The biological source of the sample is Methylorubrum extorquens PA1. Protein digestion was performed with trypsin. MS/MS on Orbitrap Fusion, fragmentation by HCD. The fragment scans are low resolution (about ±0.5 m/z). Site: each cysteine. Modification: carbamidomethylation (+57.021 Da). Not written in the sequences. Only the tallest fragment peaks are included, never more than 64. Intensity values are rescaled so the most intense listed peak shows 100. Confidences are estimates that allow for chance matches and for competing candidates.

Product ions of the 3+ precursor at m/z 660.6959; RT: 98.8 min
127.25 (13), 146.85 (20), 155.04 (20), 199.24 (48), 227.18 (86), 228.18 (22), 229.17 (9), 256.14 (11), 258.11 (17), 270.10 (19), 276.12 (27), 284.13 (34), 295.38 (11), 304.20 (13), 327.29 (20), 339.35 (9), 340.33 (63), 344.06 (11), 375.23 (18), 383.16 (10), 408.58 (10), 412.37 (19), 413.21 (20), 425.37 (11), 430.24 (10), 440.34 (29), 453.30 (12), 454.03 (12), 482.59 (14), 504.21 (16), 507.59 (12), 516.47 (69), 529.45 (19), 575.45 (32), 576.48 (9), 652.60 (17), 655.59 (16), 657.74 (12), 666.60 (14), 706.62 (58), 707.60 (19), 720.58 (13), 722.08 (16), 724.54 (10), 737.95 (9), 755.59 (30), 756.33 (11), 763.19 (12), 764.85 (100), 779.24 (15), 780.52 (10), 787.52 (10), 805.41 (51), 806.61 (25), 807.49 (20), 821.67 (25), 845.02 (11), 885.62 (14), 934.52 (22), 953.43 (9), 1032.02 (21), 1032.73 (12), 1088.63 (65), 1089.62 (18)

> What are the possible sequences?
LLLLPGDGIGPEVMAEVEK 0.99

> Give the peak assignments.
764.85 [y15++]; 227.18 [b2]; 516.47 [y9++]; 1088.63 [y10]; 340.33 [b3]; 706.62 [y6]; 805.41 [y7]; 199.24 [a2]; 575.45 [y5]; 755.59 [y15-H2O++]; 276.12 [y2]; 934.52 [y8]; 707.60 [y6 13C]; 375.23 [y3]; 1089.62 [y10 13C]; 258.11 [y2-H2O]; 504.21 [y4]; 453.30 [b4]; 787.52 [y7-H2O]; 576.48 [y5 13C]

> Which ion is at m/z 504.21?
The peak at m/z 504.21 comes from y4, that is, the last 4 residues (EVEK), charge 1+.

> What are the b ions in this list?
b2, b3 and b4.

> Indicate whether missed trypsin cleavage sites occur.
Missed sites: 0.